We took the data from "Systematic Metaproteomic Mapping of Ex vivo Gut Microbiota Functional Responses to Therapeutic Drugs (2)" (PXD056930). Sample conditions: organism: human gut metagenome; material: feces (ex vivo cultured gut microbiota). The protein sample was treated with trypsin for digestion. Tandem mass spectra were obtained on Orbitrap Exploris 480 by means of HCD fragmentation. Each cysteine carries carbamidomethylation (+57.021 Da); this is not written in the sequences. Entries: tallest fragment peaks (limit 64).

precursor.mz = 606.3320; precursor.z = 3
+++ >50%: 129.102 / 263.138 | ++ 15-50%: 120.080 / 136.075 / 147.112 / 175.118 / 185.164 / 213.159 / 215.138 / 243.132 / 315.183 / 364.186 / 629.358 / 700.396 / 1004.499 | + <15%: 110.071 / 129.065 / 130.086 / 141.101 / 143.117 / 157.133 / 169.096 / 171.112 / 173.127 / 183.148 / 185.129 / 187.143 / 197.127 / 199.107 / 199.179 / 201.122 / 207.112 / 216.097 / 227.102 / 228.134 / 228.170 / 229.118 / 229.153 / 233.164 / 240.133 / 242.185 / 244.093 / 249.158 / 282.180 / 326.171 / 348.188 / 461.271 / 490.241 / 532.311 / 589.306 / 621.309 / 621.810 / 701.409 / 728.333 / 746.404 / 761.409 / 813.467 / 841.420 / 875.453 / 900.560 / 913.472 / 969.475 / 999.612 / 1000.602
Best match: LKEQYVNEIAPALNSK (very high, 99%)
Modifications: none; Molecular formula: C81H133N21O26; Bond coverage: 10 of 15; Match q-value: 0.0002; Measured neutral mass: 1815.974 Da
Assigned peaks: 129.102: y1-H2O, 629.358: y6, 136.075: imm. Y, 700.396: y7, 315.183: y6^2, 147.112: y1, 1004.499: b8, 348.188: y3, 130.086: y1-NH3, 532.311: y5, 240.133: APA internal, 461.271: y4, 282.180: IAP internal, 242.185: b2, 761.409: b6, 875.453: b7, 813.467: y8